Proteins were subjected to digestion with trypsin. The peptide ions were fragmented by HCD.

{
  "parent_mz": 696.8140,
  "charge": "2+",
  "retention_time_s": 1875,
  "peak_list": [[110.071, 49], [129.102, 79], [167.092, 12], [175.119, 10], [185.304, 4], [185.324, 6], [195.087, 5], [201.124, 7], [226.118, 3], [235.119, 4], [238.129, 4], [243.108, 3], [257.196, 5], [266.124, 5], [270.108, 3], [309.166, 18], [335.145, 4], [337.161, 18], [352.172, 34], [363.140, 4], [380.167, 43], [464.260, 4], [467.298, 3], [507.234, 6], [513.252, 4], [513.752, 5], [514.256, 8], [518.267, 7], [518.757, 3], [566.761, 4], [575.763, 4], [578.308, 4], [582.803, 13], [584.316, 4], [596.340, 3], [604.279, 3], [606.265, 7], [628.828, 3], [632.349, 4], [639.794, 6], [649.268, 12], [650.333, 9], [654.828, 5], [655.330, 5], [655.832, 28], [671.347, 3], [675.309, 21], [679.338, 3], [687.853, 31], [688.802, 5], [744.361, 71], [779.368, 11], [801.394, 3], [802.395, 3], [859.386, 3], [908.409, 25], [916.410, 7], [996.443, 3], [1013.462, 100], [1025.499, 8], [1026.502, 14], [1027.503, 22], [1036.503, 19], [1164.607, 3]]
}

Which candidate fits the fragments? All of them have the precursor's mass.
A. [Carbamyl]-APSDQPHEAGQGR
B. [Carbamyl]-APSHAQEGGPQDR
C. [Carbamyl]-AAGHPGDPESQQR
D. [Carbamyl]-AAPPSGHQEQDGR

C

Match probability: 0.99
Ions assigned: 110.071: immonium H, 175.119: y1, 243.108: b3, 266.124: int. AGH, 270.108: int. PGD, 352.172: a4, 380.167: b4, 507.234: y9²⁺, 518.267: y4, 566.761: y10-H2O²⁺, 575.763: y10²⁺, 604.279: y11²⁺, 639.794: y12²⁺, 649.268: b7, 744.361: y6, 859.386: y7, 916.410: y8, 996.443: y9-NH3, 1013.462: y9